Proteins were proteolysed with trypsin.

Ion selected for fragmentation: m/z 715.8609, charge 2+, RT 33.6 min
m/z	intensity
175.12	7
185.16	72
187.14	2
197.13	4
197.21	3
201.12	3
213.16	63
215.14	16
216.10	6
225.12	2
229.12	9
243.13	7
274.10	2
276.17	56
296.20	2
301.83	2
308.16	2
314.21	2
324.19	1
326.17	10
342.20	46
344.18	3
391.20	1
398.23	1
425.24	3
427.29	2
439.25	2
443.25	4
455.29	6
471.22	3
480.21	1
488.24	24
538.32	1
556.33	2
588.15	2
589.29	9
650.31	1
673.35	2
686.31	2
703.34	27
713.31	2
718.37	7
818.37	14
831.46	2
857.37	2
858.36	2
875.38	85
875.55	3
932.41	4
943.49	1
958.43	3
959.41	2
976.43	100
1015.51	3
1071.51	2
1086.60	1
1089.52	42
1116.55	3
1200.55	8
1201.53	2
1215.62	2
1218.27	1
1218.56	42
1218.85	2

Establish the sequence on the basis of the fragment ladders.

Taking the precursor at m/z 715.8609 with its charge of 2+, we get a neutral mass of 1429.707 Da.

The y series is read from the C-terminus and starts from water plus a proton (19.018):
y1 175.12: +156.10 = R
y2 276.17: +101.05 = T
y3 391.20: +115.03 = D
y4 488.24: +97.04 = P
y5 589.29: +101.05 = T
y6 703.34: +114.05 = N
y7 818.37: +115.03 = D
y8 875.38: +57.01 = G
y9 976.43: +101.05 = T
y10 1089.52: +113.09 = L/I
y11 1218.56: +129.04 = E
From the final y ion to the full peptide (MH+): 212.15 = a gap, perhaps L/I + V

Reading the b ions from the N-terminus, with a proton (1.007) as the start:
b2 213.16: +212.15 = a gap, perhaps L/I + V
b3 342.20: +129.04 = E
b4 455.29: +113.09 = L/I
b5 556.33: +101.04 = T

From these steps alone: <gap 212.15>ELTGDNTPDTR. Mass does not tell L from I, so L stands for either.

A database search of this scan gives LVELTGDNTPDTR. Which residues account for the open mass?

- LV: calculated 212.152, observed 212.15
The peptide's calculated mass is 1429.705 Da.

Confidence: near certain, 99%
Assigned peaks: y1 (175.12) | a2 (185.16) | int(LT-CO) (187.14) | int(LT-H2O) (197.13) | int(VE-CO) (201.12) | b2 (213.16) | int(LT) (215.14) | int(NT) (216.10) | int(EL-H2O) (225.12) | int(VE) (229.12) | int(EL) (243.13) | int(TGD) (274.10) | y2 (276.17) | a3 (314.21) | b3-H2O (324.19) | int(ELT-H2O) (326.17) | b3 (342.20) | int(ELT) (344.18) | y3 (391.20) | a4 (427.29) | int(VELT) (443.25) | b4 (455.29) | y4-NH3 (471.22) | y9-NH3^2+ (480.21) | y4 (488.24) | b5-H2O (538.32) | b5 (556.33) | y5 (589.29) | y12-H2O^2+ (650.31) | y6-NH3 (686.31) | y6 (703.34) | y7 (818.37) | y8-H2O (857.37) | y8-NH3 (858.36) | y8 (875.38) | y9-H2O (958.43) | y9-NH3 (959.41) | y9 (976.43) | y10-H2O (1071.51) | y10 (1089.52) | y11-H2O (1200.55) | y11-NH3 (1201.53) | y11 (1218.56)